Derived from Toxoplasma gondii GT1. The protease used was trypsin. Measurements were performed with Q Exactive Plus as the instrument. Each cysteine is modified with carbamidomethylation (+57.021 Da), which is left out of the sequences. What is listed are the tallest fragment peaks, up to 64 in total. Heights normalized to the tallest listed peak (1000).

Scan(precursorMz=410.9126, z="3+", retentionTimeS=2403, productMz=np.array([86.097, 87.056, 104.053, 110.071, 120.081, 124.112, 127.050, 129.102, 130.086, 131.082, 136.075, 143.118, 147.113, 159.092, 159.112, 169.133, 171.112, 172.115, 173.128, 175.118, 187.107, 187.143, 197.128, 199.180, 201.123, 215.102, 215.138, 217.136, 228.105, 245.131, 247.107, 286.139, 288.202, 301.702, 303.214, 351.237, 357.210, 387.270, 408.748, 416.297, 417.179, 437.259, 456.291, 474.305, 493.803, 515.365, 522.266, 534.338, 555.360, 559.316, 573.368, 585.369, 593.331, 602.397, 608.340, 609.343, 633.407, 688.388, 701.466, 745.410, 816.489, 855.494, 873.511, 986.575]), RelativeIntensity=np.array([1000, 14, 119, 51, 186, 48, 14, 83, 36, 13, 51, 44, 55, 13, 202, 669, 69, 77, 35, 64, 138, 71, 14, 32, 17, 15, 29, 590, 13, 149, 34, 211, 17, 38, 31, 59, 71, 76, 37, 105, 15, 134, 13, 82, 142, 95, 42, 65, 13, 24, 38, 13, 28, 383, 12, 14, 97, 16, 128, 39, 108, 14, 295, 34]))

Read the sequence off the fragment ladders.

Precursor record: m/z 410.9126 | charge 3+ | neutral mass 1229.716 Da.

y ladder (C-terminus first), start = water + proton (19.018):
y1 147.113: +128.095 = K
y2 303.214: +156.101 = R
y3 416.297: +113.083 = L/I
y4 515.365: +99.068 = V
y5 602.397: +87.032 = S
y6 701.466: +99.069 = V
y7 816.489: +115.023 = D
y8 873.511: +57.022 = G
Delta mass, final y ion to intact peptide (MH+): 357.21 = a gap, not read here

That gives [357.21 Da]GDVSVLRK; these steps do not settle the rest. Mass does not tell L from I, so L stands for either.

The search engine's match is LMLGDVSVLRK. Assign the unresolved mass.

- LML: calculated 357.209, observed 357.21
Peptide mass: 1229.717 Da (calculated).

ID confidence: 0.99
Ion assignments:
| m/z | ion |
|---|---|
| 86.097 | Imm-L/I |
| 104.053 | Imm-M |
| 129.102 | y1-H2O |
| 130.086 | y1-NH3 |
| 143.118 | int LG-CO |
| 147.113 | y1 |
| 159.112 | int VS-CO |
| 171.112 | int LG |
| 187.107 | int VS |
| 215.102 | int DV |
| 217.136 | a2 |
| 245.131 | b2 |
| 286.139 | int LGD |
| 301.702 | y5²⁺ |
| 303.214 | y2 |
| 351.237 | y6²⁺ |
| 408.748 | y7²⁺ |
| 416.297 | y3 |
| 417.179 | int MLGD |
| 437.259 | y8²⁺ |
| 456.291 | int SVLR |
| 493.803 | y9²⁺ |
| 515.365 | y4 |
| 559.316 | y10²⁺ |
| 585.369 | y5-NH3 |
| 602.397 | y5 |
| 701.466 | y6 |
| 816.489 | y7 |
| 855.494 | y8-H2O |
| 873.511 | y8 |